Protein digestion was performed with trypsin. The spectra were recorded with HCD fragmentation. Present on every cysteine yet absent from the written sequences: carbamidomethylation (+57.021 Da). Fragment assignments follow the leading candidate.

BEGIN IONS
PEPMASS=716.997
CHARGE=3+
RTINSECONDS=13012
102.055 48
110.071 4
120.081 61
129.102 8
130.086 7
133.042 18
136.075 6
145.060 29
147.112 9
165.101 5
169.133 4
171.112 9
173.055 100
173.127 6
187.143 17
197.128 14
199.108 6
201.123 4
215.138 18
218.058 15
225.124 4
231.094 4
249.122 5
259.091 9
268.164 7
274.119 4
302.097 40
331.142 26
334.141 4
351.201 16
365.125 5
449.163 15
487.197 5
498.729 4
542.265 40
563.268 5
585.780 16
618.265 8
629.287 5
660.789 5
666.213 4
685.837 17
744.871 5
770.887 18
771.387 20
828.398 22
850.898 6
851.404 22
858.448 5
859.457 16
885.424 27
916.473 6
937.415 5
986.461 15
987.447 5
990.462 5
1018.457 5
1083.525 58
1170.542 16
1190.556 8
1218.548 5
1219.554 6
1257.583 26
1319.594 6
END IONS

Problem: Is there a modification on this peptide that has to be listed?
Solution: Modified: yes (carbamylation on the N-terminus).

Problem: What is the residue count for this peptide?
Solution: Length: 19 residues.

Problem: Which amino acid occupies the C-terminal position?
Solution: Residue: lysine (K).

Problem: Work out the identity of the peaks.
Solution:
173.055,b1
120.081,imm F
1083.525,y10
102.055,imm E
542.265,y10^2
302.097,b2
145.060,a1
885.424,y8
1257.583,y12
331.142,CGL internal
828.398,y7
771.387,y15^2 M+1
133.042,imm C(cam)
770.887,y15^2
685.837,y13^2
585.780,y11^2
1170.542,y11
218.058,CG internal
986.461,y9
449.163,b3
171.112,GL internal
147.112,y1
129.102,y1-H2O
618.265,y5
130.086,y1-NH3
268.164,GPL internal
850.898,y16^2
173.127,LS-CO internal
199.108,PT internal
365.125,FCG internal
629.287,y12^2
666.213,b5
201.123,LS internal
110.071,imm H

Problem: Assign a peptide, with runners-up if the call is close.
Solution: [Carbamyl]-EEFCGLLSSPTGPLSSCHK (almost certain)

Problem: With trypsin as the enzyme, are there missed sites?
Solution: No, none.

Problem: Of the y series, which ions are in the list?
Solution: y1, y5, y7, y8, y9, y10, y11, y12, y13, y15 and y16.

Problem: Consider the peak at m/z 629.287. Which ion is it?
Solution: The m/z 629.287 peak is y12^2, meaning the last 12 residues (SSPTGPLSSCHK), charge 2+.

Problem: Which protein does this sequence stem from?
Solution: IgGFc-binding protein (FCGBP, Q9Y6R7), residues 1458 to 1476.